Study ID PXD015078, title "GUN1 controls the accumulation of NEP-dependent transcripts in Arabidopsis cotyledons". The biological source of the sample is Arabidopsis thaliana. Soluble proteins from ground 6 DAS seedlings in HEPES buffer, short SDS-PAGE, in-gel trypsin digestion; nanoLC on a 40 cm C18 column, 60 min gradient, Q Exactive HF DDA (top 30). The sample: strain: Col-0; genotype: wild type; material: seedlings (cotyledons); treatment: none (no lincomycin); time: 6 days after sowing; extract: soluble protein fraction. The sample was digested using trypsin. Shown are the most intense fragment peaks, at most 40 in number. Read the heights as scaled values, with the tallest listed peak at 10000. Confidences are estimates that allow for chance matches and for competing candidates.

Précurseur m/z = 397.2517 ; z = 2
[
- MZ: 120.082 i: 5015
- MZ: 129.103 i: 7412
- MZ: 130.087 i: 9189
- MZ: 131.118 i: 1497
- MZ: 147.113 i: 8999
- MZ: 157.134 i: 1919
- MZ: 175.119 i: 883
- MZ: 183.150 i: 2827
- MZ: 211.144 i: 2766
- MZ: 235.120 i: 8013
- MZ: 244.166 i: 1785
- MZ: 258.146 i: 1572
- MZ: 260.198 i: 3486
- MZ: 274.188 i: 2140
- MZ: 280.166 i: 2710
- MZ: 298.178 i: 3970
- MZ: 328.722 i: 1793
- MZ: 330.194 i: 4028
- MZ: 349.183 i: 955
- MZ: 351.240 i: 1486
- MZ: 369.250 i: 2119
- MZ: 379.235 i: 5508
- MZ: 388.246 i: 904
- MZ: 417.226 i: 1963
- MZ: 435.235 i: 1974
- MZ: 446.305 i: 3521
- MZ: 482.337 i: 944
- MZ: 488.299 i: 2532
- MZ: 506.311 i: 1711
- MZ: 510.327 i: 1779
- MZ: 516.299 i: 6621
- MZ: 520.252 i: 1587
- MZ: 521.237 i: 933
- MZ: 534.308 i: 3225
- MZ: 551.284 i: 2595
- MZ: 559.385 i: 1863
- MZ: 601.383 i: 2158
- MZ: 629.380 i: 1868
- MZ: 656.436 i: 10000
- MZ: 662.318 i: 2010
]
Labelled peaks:
- y1 +K, 147.113
- y2 +I, 260.198
- y4 +SV, 446.305
- y5 +L, 559.385
- y6 +P, 656.436
- y6^2, 328.722
- b2 +HP, 235.120
- b4 +LS, 435.235
- b5 +V, 534.308
- y1-18, 129.103
- y1-17, 130.087
- b3-18, 330.194
- b4-18, 417.226
- b5-18, 516.299
- b6-18, 629.380
- a5, 506.311
- prec-18^2, 388.246
- internal PL-28, 183.150
- internal PL, 211.144
- internal PLS-18, 280.166
- internal PLS, 298.178
- internal PLSVI, 510.327
Sequences that fit:
- HPLSVIK (confidence 99%)
Modified residues: none; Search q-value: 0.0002; Observed mass: 792.489 Da; Residues the ladder does not order: none